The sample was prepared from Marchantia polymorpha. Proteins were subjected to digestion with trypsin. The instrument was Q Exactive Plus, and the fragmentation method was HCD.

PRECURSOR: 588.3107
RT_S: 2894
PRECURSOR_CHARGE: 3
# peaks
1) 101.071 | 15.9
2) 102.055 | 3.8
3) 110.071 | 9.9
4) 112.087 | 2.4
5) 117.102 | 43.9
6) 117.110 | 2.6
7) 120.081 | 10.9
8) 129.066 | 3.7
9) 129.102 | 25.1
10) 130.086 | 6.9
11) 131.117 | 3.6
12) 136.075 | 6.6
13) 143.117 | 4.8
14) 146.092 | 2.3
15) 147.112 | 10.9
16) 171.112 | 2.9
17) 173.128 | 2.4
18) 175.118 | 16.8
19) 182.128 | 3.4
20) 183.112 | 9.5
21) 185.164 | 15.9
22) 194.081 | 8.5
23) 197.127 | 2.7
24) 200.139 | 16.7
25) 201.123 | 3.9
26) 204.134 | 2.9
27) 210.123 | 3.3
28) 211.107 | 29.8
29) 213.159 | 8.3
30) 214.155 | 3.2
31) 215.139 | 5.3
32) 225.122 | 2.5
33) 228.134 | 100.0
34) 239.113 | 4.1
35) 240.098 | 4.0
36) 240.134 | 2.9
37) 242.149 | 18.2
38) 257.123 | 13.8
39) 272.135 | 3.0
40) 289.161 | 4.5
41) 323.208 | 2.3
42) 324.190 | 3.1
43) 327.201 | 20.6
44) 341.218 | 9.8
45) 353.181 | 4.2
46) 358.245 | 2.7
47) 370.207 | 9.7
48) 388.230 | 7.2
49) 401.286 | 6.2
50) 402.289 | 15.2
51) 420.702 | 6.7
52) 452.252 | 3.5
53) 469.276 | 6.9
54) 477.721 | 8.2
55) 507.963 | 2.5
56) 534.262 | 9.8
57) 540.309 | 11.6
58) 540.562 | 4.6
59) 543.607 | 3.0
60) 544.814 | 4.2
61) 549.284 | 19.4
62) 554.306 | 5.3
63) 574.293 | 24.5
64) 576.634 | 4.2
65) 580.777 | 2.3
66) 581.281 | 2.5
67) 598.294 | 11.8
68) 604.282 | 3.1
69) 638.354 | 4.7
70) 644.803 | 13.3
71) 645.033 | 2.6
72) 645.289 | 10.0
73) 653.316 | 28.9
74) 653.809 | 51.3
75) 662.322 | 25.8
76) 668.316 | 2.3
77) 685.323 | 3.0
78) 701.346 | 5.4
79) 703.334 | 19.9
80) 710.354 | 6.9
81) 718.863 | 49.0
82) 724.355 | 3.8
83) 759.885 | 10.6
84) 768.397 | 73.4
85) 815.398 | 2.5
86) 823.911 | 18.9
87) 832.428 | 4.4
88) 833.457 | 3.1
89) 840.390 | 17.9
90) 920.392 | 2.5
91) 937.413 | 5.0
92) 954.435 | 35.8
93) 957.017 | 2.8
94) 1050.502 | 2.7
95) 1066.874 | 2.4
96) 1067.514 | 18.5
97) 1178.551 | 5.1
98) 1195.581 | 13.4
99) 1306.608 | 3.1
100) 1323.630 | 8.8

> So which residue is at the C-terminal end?
R = arginine.

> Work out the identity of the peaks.
y1 +R = 175.118; y2 +N = 289.161; y3 +V = 388.230; y5 +GE = 574.293; y6 +E = 703.334; y7 +H = 840.390; y7^2+ = 420.702; y8 +N = 954.435; y8^2+ = 477.721; y9 +I = 1067.514; y9^2+ = 534.262; y10 +Q = 1195.581; y10^2+ = 598.294; y11 +Q = 1323.630; y11^2+ = 662.322; y12^2+ +I = 718.863; y13^2+ +V = 768.397; y14^2+ +Q = 832.428; b2 +VQ = 228.134; b3 +V = 327.201; y2-NH3 = 272.135; y6-H2O = 685.323; y8-NH3 = 937.413; y9-NH3 = 1050.502; y10-NH3 = 1178.551; y11-NH3 = 1306.608; y11-H2O^2+ = 653.316; y11-NH3^2+ = 653.809; y12-NH3^2+ = 710.354; y13-NH3^2+ = 759.885; y14-NH3^2+ = 823.911; b2-H2O = 210.123; b2-NH3 = 211.107; a2 = 200.139; internal VI-CO = 185.164; internal VI = 213.159; internal IQ-CO = 214.155; internal IQ = 242.149; internal QQ = 257.123; internal QVI = 341.218; internal IQQ = 370.207; internal QVIQ = 469.276; immonium Q = 101.071; immonium E = 102.055; immonium H = 110.071; immonium R-NH3 = 112.087

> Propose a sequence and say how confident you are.
VQVIQQINHEGEVNR, 99%

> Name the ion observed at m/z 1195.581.
The ion y10 accounts for m/z 1195.581: the last 10 residues (QINHEGEVNR), charge 1+.

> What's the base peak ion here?
At m/z 228.134: b2, corresponding to the first 2 residues (VQ), charge 1+.